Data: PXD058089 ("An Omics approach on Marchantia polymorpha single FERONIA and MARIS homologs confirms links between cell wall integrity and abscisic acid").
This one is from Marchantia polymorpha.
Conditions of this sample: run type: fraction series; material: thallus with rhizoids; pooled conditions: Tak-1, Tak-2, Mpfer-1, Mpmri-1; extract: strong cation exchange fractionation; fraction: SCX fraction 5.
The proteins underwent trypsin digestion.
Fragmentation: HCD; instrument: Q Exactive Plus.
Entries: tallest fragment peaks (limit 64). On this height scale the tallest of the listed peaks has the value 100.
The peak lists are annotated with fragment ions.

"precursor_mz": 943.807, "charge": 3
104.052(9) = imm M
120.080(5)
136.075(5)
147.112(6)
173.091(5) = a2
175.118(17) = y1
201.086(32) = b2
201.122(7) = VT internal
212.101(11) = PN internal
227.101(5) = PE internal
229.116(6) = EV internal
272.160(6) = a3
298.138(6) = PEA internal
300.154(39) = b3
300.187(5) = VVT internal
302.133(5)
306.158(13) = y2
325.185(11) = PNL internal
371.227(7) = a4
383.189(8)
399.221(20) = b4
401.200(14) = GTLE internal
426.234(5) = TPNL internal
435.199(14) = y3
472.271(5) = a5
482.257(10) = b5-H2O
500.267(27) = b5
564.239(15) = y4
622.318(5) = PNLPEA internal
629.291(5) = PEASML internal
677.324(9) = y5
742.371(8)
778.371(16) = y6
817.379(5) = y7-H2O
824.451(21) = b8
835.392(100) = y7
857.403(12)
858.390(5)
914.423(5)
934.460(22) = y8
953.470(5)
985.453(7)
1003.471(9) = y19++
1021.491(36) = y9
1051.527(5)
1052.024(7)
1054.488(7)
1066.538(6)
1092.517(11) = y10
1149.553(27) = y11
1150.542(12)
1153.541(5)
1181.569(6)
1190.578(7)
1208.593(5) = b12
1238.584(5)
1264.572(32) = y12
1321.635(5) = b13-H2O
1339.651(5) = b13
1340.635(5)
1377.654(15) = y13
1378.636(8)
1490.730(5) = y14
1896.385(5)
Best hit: AEVVTPNLPEASMLLDGASVGTLEEMR
Probability correct: 99%
Modifications: none; Formula: C120H201N31O43S2; Monoisotopic mass: 2828.3936 Da; Backbone bonds with an ion: 20 of 26; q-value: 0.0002; Precursor neutral mass: 2828.399 Da; Order taken from the database: A1-E2, P6-L8, P9-S12